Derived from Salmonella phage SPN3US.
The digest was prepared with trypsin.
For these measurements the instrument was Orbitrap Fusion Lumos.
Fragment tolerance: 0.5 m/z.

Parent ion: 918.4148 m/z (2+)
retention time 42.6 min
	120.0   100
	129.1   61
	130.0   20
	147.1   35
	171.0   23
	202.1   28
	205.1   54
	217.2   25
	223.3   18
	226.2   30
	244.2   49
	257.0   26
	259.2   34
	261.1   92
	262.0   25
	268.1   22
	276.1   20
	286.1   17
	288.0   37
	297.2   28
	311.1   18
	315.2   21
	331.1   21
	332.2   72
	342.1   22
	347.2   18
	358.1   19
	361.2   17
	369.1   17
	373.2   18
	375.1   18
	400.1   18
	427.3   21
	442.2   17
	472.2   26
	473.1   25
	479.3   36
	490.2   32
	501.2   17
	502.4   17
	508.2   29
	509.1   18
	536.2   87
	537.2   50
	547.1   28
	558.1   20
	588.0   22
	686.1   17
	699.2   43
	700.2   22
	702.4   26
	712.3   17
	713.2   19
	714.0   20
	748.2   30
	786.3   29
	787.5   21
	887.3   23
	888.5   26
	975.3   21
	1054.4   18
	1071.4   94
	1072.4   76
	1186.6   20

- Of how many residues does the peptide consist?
  Its length is 18 residues.

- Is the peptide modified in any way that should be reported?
  Negative.

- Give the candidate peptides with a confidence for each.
  FGTSNGSNPSTSYGFANK
Confidence: firm, 99%
Alternatives: none

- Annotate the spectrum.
  y1+ (147.1); y2+ (261.1); y3+ (332.2); y4+ (479.3); y5+ (536.2); y6+ (699.2); y7+ (786.3); y8+ (887.3); y10+ (1071.4); b2+ (205.1); y1-H2O+ (129.1); y3-NH3+ (315.2); y10-NH3+ (1054.4); b3-H2O+ (288.0); b4-H2O+ (375.1); b5-NH3+ (490.2); b6-NH3+ (547.1); b8-NH3+ (748.2); y6+ isotope (700.2); y10+ isotope (1072.4)